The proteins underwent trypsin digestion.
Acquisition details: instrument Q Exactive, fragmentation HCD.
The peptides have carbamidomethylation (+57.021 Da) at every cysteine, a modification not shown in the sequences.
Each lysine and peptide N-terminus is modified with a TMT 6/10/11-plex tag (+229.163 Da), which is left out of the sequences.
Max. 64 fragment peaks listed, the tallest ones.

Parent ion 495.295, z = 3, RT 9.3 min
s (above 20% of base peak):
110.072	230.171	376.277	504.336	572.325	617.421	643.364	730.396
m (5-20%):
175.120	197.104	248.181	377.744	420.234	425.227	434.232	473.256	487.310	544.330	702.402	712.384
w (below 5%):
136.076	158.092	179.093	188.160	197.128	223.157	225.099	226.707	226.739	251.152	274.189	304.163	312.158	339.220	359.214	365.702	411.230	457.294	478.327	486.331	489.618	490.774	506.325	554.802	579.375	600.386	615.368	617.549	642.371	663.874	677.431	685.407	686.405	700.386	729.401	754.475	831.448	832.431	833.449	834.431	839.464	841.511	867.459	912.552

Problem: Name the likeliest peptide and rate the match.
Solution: ENVASHLQK
Confidence in the match: fairly confident, 90%
Alternative assignments: none in contention

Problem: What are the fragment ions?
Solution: 110.072 (immonium H); 197.104 (int SH-28); 223.157 (int HL-28); 225.099 (int SH); 230.171 (cleaved tag); 251.152 (int HL); 359.214 (b1); 376.277 (y1); 377.744 (y4^2); 425.227 (b6-18^2); 434.232 (b6^2); 473.256 (b2); 486.331 (y2-18); 487.310 (y2-17); 489.618 (parent-17^3); 490.774 (b7^2); 504.336 (y2); 544.330 (a3); 554.802 (b8^2); 572.325 (b3); 615.368 (a4); 617.421 (y3); 643.364 (b4); 702.402 (a5); 712.384 (b5-18); 730.396 (b5); 754.475 (y4); 839.464 (a6); 841.511 (y5); 867.459 (b6); 912.552 (y6)

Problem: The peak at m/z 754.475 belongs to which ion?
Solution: The ion y4 accounts for m/z 754.475: the last 4 residues (HLQK), charge 1+.